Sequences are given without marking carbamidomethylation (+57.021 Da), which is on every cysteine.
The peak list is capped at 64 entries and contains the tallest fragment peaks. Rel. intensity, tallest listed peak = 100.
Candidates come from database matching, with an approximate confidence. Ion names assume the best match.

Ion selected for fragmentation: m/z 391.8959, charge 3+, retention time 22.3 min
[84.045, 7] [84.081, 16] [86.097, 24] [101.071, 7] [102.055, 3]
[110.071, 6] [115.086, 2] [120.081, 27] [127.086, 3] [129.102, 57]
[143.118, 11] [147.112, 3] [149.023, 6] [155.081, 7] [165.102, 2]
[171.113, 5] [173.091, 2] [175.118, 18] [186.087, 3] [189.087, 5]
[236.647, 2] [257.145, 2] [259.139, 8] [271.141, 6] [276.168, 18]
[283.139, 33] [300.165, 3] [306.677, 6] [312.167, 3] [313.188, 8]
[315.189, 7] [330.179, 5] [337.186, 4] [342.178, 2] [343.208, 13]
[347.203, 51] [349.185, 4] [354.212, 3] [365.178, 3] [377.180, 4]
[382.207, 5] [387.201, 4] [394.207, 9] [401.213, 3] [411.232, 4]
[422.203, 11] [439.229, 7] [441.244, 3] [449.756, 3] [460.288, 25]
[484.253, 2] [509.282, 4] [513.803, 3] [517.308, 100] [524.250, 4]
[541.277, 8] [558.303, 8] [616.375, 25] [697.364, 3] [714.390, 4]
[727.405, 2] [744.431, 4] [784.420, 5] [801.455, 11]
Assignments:
y1 +R: 175.118
y3 +AT: 347.203
y4 +L: 460.288
y5 +G: 517.308
y6 +V: 616.375
y7 +Q: 744.431
y8 +G: 801.455
y10^2+ +KP: 513.803
b2 +FK: 276.168
b5 +PGQ: 558.303
b7 +VG: 714.390
b9^2+ +LA: 449.756
y3-NH3: 330.179
y3-H2O^2+: 165.102
y7-NH3: 727.405
y8-NH3: 784.420
b2-NH3: 259.139
b5-NH3: 541.277
b5-NH3^2+: 271.141
b7-NH3: 697.364
b7-NH3^2+: 349.185
b9-NH3^2+: 441.244
int(PG-CO): 127.086
int(GL-CO): 143.118
int(PG): 155.081
int(GL): 171.113
int(AT): 173.091
int(GQ): 186.087
int(PGQ): 283.139
int(GQVG): 342.178
int(PGQV): 382.207
int(KPGQ): 411.232
int(PGQVG): 439.229
Imm-Q-NH3: 84.045
Imm-K-NH3: 84.081
Imm-L/I: 86.097
Imm-Q: 101.071
Imm-F: 120.081
Plausible peptides: {"FKPGQVGLATR": "confident"}
Elemental formula: C53H88N16O14; Calculated monoisotopic mass: 1172.6666 Da; Error: -0.6 ppm; Intensity explained: 73%; Source protein: Uncharacterized protein (SMACR_02229, A0A8S8ZSZ6); Residues: 344-354; Neutral mass: 1172.666 Da

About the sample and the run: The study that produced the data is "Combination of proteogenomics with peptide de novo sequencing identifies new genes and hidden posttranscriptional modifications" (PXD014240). Species of origin: Sordaria macrospora. The digesting enzyme was trypsin.